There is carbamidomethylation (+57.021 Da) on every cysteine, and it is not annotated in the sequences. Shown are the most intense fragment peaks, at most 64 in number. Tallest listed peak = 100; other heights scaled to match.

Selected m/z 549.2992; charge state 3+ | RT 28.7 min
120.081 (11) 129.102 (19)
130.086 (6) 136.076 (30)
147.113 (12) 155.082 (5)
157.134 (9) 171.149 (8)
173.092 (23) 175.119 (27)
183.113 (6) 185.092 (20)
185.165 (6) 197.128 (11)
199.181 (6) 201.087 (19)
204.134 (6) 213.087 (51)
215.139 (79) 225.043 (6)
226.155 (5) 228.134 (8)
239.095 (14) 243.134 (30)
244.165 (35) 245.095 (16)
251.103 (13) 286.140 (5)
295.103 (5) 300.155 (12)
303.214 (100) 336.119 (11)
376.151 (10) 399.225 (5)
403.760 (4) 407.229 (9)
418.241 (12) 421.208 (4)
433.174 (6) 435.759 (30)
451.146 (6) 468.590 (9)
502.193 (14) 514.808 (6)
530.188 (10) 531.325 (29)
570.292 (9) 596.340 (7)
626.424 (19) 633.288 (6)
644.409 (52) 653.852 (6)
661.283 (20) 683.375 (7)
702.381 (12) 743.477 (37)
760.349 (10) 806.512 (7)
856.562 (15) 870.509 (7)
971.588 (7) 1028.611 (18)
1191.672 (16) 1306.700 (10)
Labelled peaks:
* 303.214 = y2
* 215.139 = a2
* 644.409 = y5
* 213.087 = int. PD
* 743.477 = y6
* 136.076 = immonium Y
* 243.134 = b2
* 531.325 = y4
* 175.119 = y1
* 661.283 = int. PDYGDI
* 185.092 = int. PD-CO
* 1028.611 = y9
* 1191.672 = y10
* 856.562 = y7
* 702.381 = y12²⁺
* 418.241 = y3
* 336.119 = int. DYG
* 1306.700 = y11
* 376.151 = int. PDY
* 468.590 = y12³⁺
* 971.588 = y8
* 596.340 = y10²⁺
* 514.808 = y9²⁺
* 433.174 = int. PDYG
* 451.146 = int. DYGD
* 653.852 = y11²⁺
* 286.140 = int. GDI
Assignment: LEPDYGDIVIIDKR (confidence 0.99)
Mods: none
Source protein: Signal peptidase I (Cthe_2079, A3DH57)
Protein positions: 60-73
Organism: Acetivibrio thermocellus
Precursor neutral mass: 1644.876 Da
Order taken from the database: L1-E2

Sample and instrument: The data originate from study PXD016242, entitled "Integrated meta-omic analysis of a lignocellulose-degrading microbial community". Recorded for this sample: organism: SEM1b microbial consortium (Ruminiclostridium thermocellum, Coprothermobacter proteolyticus, Methanothermobacter thermautotrophicus and others); material: cells from culture; medium: spruce cellulose medium; time: 13 h. Proteolysis was carried out with trypsin. Acquisition details: instrument Q Exactive, fragmentation HCD.